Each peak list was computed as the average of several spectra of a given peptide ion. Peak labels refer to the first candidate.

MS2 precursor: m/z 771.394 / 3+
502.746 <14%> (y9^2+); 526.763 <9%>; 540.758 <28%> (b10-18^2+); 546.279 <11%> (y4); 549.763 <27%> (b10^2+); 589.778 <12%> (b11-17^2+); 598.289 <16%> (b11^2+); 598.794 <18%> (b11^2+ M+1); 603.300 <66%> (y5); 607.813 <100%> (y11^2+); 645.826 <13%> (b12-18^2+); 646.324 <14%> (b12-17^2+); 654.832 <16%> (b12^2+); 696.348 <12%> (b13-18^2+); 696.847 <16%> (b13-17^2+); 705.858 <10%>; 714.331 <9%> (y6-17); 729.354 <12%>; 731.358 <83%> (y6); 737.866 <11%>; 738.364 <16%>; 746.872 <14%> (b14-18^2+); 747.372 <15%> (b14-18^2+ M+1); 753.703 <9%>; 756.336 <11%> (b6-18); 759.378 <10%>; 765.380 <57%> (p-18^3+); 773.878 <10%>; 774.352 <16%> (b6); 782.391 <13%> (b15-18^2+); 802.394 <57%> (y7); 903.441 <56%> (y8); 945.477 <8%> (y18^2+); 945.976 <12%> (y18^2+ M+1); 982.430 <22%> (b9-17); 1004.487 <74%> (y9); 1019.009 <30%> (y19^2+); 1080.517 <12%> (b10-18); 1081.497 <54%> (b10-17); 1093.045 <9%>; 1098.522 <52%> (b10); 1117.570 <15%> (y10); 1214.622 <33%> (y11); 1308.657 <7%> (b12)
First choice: QFFVDHPGAVPITTAQGEELR, probability 99%
Modifications: none
Elemental formula: C104H158N28O32
Matched intensity: 91%
Order not shown by the fragments: Q1-F2, V4-H6, P7-V10, E18-R21

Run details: Sample organism: Zea mays. Fragment ions were generated by CID.